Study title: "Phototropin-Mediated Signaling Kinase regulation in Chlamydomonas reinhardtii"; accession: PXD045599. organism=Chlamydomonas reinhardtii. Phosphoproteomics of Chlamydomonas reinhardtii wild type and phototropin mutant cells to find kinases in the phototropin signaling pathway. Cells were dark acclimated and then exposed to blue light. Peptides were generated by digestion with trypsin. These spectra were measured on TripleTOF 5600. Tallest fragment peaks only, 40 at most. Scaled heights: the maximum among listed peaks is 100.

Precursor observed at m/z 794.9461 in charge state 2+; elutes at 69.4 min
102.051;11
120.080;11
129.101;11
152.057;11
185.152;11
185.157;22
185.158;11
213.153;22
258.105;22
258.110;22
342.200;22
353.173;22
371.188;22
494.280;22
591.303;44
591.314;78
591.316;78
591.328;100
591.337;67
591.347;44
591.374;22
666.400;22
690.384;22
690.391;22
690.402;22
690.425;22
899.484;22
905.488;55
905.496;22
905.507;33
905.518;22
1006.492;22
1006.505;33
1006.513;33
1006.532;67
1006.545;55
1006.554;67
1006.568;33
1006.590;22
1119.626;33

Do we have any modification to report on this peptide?
None to report.

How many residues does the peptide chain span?
Number of residues: 14.

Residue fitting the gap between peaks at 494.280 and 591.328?
Difference 97.048, in line with proline (P) (residue mass 97.053).

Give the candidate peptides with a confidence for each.
- VLEQLTSQVPVYGR: 99%

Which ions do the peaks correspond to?
342.200 b3, 494.280 y4, 591.328 y5, 690.391 y6, 899.484 b8, 905.488 y8, 1006.532 y9, 1119.626 y10

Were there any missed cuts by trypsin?
Count: 0.

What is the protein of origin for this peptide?
Large ribosomal subunit protein uL5 (RPL11, P50881), residues 28 to 41; number of other genes with the same peptide: 1.